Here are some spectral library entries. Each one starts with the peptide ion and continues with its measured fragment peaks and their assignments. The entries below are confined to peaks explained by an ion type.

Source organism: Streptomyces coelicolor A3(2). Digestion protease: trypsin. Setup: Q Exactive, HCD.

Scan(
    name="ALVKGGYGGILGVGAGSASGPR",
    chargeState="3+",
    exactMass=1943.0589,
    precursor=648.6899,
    peak_list={759.37: (100, "y9"), 631.31: (42, "y7"), 129.10: (42, "int. GV-28"), 916.51: (38, "b10"), 803.43: (34, "b9"), 915.46: (33, "y11"), 136.07: (28, "imm(Y)"), 702.35: (23, "y8"), 255.14: (14, "y2-17"), 185.13: (13, "b2"), 171.11: (12, "int. GI"), 157.13: (12, "a2"), 487.26: (11, "y5"), 312.16: (11, "y3-17"), 216.10: (11, "int. AGS"), 416.22: (10, "y4"), 143.12: (10, "int. GI-28"), 129.06: (10, "int. GA"), 574.29: (10, "y6"), 858.43: (9, "y10"), 1086.62: (9, "b12"), 157.10: (9, "int. GV"), 101.07: (9, "int. GA-28"), 175.12: (8, "y1"), 329.19: (8, "y3"), 399.20: (7, "y4-17"), 214.12: (6, "int. GVG"), 742.35: (6, "y9-17"), 198.09: (5, "int. AGS-18")}
)
Certainty: almost certain

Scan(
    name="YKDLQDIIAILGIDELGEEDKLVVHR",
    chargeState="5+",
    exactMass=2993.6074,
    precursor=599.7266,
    peak_list={143.12: (100, "int. LG-28"), 175.12: (91, "y1"), 157.13: (69, "int. IA-28"), 623.39: (66, "y5"), 591.31: (65, "y10^2"), 245.07: (65, "int. DE"), 763.36: (65, "b6"), 510.31: (64, "y4"), 769.89: (63, "y13^2"), 411.24: (60, "y3"), 185.13: (59, "int. IA"), 201.12: (55, "int. DL-28"), 648.35: (52, "y11^2 13C"), 312.18: (48, "y2"), 136.07: (47, "imm(Y)"), 1182.61: (45, "y10 13C"), 751.48: (45, "y6"), 876.43: (44, "b7"), 855.45: (44, "y15^2 13C"), 1181.62: (39, "y10"), 110.07: (39, "imm(H)"), 647.85: (38, "y11^2"), 995.55: (36, "y8"), 854.94: (35, "y15^2"), 1060.56: (34, "b9"), 217.08: (32, "int. DE-28"), 171.11: (32, "int. LG"), 286.14: (31, "int. GID"), 187.07: (29, "int. GE"), 866.51: (25, "y7"), 229.12: (24, "int. DL"), 295.15: (15, "y2-17"), 298.21: (14, "int. IIA")}
)
Certainty: almost certain